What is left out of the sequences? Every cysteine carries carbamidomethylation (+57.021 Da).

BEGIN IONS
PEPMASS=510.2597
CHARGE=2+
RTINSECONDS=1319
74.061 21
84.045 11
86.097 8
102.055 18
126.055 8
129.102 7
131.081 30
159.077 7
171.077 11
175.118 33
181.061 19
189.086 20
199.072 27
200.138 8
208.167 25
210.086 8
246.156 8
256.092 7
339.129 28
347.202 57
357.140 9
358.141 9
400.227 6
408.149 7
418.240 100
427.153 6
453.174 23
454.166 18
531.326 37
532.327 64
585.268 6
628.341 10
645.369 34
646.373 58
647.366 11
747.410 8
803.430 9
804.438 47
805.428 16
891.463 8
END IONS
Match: ESGTNLATAR [confident, 99%]
PTMs: none; Chemical formula: C40H70N14O17; Mass error: +0.5 ppm; Bonds covered: 7 of 9; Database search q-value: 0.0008; Order not fixed by the main ion series: E1-S2, G3-T4
Fragment annotation: y_1 +R = 175.118, y_2 +A = 246.156, y_3 +T = 347.202, y_4 +A = 418.240, y_5 +L = 531.326, y_6 +N = 645.369, y_8 +GT = 803.430, y_4-H2O = 400.227, y_6-NH3 = 628.341, b_2-H2O = 199.072, b_3-H2O = 256.092, b_4-H2O = 357.140, a_1 = 102.055, a_2 = 189.086, internal GT-CO = 131.081, internal GT = 159.077, T immonium = 74.061, E-H2O immonium = 84.045, L/I immonium = 86.097

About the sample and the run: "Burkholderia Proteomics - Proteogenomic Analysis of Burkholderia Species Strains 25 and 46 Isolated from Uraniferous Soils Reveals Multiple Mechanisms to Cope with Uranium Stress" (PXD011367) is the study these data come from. Source organism: Burkholderia sp. H5.7(2011). Sample conditions: strain: SRS-46; genome: SAMN08567954; material: cells; treatment: uranyl nitrate; dose: 1000 µM uranium; time: 1 day; medium: 4 M medium with 0.04% yeast extract. The peptides come from proteins digested with trypsin. The peptides were measured on Q Exactive.